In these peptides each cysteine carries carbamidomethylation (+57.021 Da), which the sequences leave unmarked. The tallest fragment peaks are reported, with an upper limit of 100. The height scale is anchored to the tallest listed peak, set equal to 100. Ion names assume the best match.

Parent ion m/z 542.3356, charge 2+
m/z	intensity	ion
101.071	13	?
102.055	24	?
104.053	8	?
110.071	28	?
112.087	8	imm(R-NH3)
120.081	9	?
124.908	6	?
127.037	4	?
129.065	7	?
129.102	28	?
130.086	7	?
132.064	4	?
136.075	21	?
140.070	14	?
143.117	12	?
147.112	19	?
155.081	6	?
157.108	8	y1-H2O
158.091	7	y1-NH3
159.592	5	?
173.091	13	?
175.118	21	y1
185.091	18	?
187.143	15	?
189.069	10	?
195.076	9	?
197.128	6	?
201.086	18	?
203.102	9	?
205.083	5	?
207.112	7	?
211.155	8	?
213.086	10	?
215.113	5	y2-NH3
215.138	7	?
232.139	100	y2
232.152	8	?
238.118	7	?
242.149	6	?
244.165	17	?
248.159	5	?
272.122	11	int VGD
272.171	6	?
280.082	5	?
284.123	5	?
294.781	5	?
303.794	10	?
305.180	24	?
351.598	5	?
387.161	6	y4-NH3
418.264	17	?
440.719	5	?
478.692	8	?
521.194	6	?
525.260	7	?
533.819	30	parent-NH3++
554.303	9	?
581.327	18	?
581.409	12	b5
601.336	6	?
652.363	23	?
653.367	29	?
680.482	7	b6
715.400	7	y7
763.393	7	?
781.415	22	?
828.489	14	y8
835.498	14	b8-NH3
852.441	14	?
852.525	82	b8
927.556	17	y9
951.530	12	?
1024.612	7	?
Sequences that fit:
1) RVILVVGDGR	99%
PTMs: none | Molecular formula: C47H86N16O13 | Monoisotopic mass: 1082.6560 Da | Explained intensity: 35% | From protein: Protein-L-isoaspartate(D-aspartate) O-methyltransferase (LOC116289658, A0A6P8HIQ0) | Location: 209-218 | Precursor neutral mass: 1082.657 Da | Residues whose order the peaks leave open: L4-V5, G7-D8
Probable second peptide in the scan: ETAEAYLGTK, 2+, precursor 541.77. Ions: y1 (147.112) | y2 (248.159) | y3 (305.180) | y4 (418.264) | y5 (581.327) | y6 (652.363) | y8 (852.441)

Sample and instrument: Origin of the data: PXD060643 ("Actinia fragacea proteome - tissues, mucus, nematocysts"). Sample origin: Actinia fragacea. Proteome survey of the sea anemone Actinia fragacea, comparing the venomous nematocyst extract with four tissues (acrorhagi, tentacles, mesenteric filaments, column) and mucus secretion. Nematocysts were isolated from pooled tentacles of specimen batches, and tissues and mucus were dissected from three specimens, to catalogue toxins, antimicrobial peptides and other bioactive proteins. Experimental condition: extract: SDT buffer protein extract, trypsin digest. The protein sample was treated with trypsin for digestion. Measured on Q Exactive HF.